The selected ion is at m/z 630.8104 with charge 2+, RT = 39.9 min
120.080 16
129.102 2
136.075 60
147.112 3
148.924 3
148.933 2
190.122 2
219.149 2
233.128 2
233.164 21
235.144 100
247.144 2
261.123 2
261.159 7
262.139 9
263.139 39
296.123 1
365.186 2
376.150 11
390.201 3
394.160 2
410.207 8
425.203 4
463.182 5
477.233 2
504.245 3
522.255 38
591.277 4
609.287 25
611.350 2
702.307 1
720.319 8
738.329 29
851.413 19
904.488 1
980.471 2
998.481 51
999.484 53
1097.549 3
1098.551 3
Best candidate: YVFIESPYDK [0.99]
Mods: none; Calculated mass: 1259.6074 Da; Precursor mass error: -0.9 ppm; Share of listed intensity explained: 97%; Bond coverage: 9 of 9
Fragment assignments:
ion	m/z
imm F	120.080
y_1-18	129.102
imm Y	136.075
y_1	147.112
int VF-28	219.149
int PY-28	233.128
int FI-28	233.164
a_2	235.144
int VF	247.144
int PY	261.123
int FI	261.159
y_2	262.139
b_2	263.139
int PYD	376.150
int FIE	390.201
b_3	410.207
y_3	425.203
int SPYD	463.182
int FIES	477.233
y_4-18	504.245
y_4	522.255
y_5-18	591.277
y_5	609.287
y_6-18	720.319
y_6	738.329
y_7	851.413
y_8-18	980.471
y_8	998.481
b_8	999.484
y_9	1097.549
y_9 13C	1098.551

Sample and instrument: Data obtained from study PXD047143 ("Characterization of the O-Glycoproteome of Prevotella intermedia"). The sample comes from Prevotella intermedia ATCC 25611 = DSM 20706. Cells lysed and fractionated; SDS-PAGE into 12 gel segments, in-gel trypsin digestion; Dionex UHPLC with Orbitrap Fusion Lumos, FAIMS, HCD/CID/ETD/EThcD. Sample details: strain: ATCC 25611. Peptides were generated by digestion with trypsin. Spectrometer: Orbitrap Fusion Lumos.